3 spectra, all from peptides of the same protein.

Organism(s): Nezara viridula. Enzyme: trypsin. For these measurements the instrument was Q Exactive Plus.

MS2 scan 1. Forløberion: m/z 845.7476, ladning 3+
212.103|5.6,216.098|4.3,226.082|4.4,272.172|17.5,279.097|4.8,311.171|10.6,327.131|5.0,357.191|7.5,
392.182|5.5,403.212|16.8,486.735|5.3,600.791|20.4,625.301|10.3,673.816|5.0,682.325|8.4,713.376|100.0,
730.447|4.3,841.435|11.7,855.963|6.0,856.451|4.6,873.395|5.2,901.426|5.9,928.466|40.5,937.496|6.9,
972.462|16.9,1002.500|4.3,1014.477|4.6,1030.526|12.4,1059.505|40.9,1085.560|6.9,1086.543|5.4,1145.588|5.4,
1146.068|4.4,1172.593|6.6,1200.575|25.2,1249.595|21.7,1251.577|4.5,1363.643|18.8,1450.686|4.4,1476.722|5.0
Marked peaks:
212.10: internal PN
216.10: internal SQ
272.17: y2
279.10: internal DY
311.17: internal PNV
357.19: y6^2
392.18: internal IDY
403.21: y3
486.74: b9^2
600.79: b11^2
682.33: b12^2
713.38: y6
841.44: y7
873.40: b8
928.47: y8
972.46: b9
1059.51: y9
1172.59: y10
1200.58: b11
1363.64: b12
1450.69: y12
1476.72: b13
Putative peptide: GELTDKDNVIDYIMSQPNVMPR (confidence 0.99)

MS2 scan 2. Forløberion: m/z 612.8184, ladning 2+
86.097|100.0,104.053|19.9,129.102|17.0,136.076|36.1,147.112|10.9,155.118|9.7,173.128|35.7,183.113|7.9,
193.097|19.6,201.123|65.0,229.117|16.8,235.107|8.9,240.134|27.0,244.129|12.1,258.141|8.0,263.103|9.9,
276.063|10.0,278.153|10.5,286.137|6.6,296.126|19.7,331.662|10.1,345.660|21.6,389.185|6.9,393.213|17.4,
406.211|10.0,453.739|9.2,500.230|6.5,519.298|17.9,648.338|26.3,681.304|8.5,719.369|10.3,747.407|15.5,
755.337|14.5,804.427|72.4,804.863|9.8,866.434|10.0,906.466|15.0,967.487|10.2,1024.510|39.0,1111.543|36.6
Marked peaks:
86.10: imm. L/I
104.05: imm. M
129.10: y1-H2O
136.08: imm. Y
147.11: y1
173.13: a2
183.11: b2-H2O
201.12: b2
229.12: internal VE
240.13: b3-H2O
258.14: b3
278.15: y2
286.14: internal GVE
389.19: y3-NH3
406.21: y3
519.30: y4
648.34: y5
747.41: y6
804.43: y7
967.49: y8
1024.51: y9
1111.54: y10
Putative peptide: LSGYGVELQMK (confidence 0.99)

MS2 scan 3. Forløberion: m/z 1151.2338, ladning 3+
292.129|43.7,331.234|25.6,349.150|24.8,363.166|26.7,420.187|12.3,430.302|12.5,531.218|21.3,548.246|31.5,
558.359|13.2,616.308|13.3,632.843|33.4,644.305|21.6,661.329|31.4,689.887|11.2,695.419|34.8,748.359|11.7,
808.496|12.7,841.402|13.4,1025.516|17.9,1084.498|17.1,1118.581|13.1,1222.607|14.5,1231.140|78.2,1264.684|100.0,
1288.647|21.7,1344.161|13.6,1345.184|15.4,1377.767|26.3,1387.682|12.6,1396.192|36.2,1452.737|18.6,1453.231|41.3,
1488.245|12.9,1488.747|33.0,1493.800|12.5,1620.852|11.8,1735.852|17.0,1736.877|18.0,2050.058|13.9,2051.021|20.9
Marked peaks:
292.13: internal QY
331.23: y3
349.15: b3
363.17: internal YQA
420.19: internal QYQ
430.30: y4
531.22: b5-NH3
548.25: b5
558.36: y5
632.84: y11^2
644.31: b6-NH3
661.33: b6
695.42: y6
748.36: b7
808.50: y7
1025.52: y18^2
1222.61: y22-NH3^2
1231.14: y22^2
1264.68: y11
1288.65: y23^2
1344.16: y24-NH3^2
1377.77: y12
1387.68: y25-NH3^2
1396.19: y25^2
1452.74: y26^2
1453.23: y26^2+i
1488.25: y27^2
1488.75: y27^2+i
1620.85: y14
2050.06: y18
Putative peptide: GQYQALSQDPNSLSNLDQDLPNNMIHQVAIK (confidence 0.99)

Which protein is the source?
UDP-glucose:glycoprotein glucosyltransferase (NEZAVI_LOCUS8455, A0A9P0HBH6).

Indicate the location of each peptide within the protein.
LSGYGVELQMK (221-231), GELTDKDNVIDYIMSQPNVMPR (647-668), GQYQALSQDPNSLSNLDQDLPNNMIHQVAIK (1381-1411).

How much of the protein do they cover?
That is 64 of 1498 residues, so 4%.